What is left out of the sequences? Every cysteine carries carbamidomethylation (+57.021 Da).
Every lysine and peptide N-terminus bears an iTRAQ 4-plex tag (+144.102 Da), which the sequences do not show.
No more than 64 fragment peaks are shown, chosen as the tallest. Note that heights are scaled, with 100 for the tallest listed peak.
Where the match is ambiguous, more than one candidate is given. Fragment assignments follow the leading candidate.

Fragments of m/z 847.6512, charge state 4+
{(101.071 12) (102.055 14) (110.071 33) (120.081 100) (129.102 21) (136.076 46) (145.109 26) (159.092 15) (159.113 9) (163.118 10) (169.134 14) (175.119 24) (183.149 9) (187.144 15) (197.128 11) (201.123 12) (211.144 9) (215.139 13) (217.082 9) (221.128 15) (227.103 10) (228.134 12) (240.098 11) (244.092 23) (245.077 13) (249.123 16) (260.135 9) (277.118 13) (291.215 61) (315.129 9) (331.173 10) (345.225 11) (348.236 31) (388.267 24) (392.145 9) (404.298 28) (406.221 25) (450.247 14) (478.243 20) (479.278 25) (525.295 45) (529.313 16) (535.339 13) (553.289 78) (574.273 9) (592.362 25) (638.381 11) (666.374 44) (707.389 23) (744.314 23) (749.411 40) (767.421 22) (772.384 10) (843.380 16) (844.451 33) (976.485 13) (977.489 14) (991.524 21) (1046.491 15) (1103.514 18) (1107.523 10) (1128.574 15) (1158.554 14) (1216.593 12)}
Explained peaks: 291.22 y1, 348.24 y2, 479.28 y3, 592.36 y4, 707.39 y5, 844.45 y6, 991.52 y7, 331.17 y7 3+, 1128.57 y8, 772.38 y12 2+, 406.22 b3, 553.29 b4, 666.37 b5, 767.42 b6, 1158.55 b9, 749.41 b6-H2O, 525.30 a4, 638.38 a5, 187.14 internal-IT-CO, 197.13 internal-IT-H2O, 215.14 internal-IT, 217.08 internal-ED-CO, 221.13 internal-TF-CO, 244.09 internal-DQ, 245.08 internal-ED, 249.12 internal-TF, 277.12 internal-FE, 315.13 internal-DQA, 392.15 internal-FED, 101.07 imm. Q, 102.06 imm. E, 110.07 imm. H, 120.08 imm. F, 145.11 intact tag
Sequence: GFGFITFEDEQSVDQAVNMHFHDIMGK
P(correct): 0.99
Also possible: none
Calculated mass: 3386.5944 Da | Protein match: DAZ-associated protein 1 (Dazap1, Q9JII5) | Residues: 155-181 | Taxon: Mus musculus | Measured neutral mass: 3386.576 Da

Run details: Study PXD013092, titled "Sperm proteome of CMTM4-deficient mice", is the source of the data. Taxonomy: Mus musculus. The proteins were cleaved with trypsin. Spectra from Q Exactive.